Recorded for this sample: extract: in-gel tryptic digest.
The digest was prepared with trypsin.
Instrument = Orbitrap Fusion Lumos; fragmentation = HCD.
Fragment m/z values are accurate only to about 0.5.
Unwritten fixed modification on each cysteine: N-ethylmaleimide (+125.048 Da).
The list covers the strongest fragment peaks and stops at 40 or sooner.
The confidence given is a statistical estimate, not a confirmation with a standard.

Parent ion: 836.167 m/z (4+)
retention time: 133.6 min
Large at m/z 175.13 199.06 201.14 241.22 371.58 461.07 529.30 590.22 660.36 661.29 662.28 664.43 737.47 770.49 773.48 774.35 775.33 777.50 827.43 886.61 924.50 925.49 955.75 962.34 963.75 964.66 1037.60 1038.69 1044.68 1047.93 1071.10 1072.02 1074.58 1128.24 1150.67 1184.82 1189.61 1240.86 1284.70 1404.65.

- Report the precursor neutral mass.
  In daltons, 3340.639, from (m/z − 1.00728) × 4.

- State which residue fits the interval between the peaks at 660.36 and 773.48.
  The gap amounts to 113.12; the matching residue is leucine or isoleucine (L/I) at residue mass 113.08.

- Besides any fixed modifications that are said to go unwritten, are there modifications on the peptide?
  Yes. Modification(s): an acetaldehyde adduct on the N-terminus.

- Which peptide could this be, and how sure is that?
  {"[+26.0157]-TAFDEAIAELDTLNEDSYKDSTLIMQLLR": 0.85, "another sequence or form": 0.15}

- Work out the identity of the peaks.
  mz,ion
175.13,y1
199.06,b2
201.14,y3²⁺
461.07,b4
529.30,y4
590.22,b5
660.36,y5
661.29,b6
662.28,b6 iso1
773.48,y6
774.35,b7
775.33,b7 iso1
827.43,b8-H2O or y21-H2O³⁺
886.61,y7
963.75,y16²⁺
1074.58,y9
1128.24,y19²⁺
1184.82,y20²⁺
1189.61,y10
1284.70,y22²⁺

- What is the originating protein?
  14-3-3 protein theta (YWHAQ, P27348, Homo sapiens), residues 194 to 222 (other genes whose proteins hold it: 1).

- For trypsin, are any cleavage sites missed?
  missed=1; after K19.